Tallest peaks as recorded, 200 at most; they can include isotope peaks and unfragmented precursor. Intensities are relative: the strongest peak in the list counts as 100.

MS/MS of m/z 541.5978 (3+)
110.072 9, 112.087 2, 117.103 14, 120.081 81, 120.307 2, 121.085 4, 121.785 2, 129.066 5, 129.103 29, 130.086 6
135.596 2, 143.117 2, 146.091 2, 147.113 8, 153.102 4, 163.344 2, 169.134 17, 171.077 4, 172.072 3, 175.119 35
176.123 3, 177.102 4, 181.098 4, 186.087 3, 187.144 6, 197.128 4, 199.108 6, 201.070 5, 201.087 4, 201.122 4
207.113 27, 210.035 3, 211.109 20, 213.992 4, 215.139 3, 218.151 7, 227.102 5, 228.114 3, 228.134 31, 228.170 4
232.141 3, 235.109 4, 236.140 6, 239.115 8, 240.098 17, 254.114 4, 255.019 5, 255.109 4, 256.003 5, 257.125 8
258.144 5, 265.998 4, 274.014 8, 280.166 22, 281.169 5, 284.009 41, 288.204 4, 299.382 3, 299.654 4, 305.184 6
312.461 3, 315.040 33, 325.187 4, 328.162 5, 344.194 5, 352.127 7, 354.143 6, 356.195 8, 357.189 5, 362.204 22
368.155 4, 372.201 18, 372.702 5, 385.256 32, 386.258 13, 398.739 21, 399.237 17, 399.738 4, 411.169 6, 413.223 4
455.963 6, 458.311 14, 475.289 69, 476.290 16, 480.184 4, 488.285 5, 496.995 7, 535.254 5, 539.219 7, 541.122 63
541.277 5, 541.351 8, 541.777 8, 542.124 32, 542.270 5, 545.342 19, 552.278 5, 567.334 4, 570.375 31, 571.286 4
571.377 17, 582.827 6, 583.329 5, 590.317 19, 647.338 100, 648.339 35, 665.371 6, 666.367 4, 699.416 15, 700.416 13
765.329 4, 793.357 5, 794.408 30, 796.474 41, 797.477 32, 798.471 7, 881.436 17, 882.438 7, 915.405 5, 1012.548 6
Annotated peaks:
y1 +K 147.113
y2 +A 218.151
y3 +S 305.184
y4 +G 362.204
y5 +L 475.289
y6 +D 590.317
y7 +G 647.338
y8 +F 794.408
y9 +S 881.436
b2 +VQ 228.134
b3 +Q 356.195
y1-H2O 129.103
y1-NH3 130.086
y2-NH3 201.122
y4-H2O 344.194
b2-NH3 211.109
internal LGS 258.144
Imm-F 120.081
Imm-F isotope 121.085
y5 isotope 476.290
y7 isotope 648.339
y9 isotope 882.438
First choice: VQQQNGSSFGDLGSAK [0.99]
Modified residues: none
Molecular formula: C67H107N21O26
Mass error: +1.2 ppm
Protein: Arf-GAP domain and FG repeat-containing protein 2 (AGFG2, O95081)
Residues: 429-444
Order not shown by the fragments: V1-Q2, Q4-S7

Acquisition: The sample was obtained from Homo sapiens. Fragmentation type: HCD.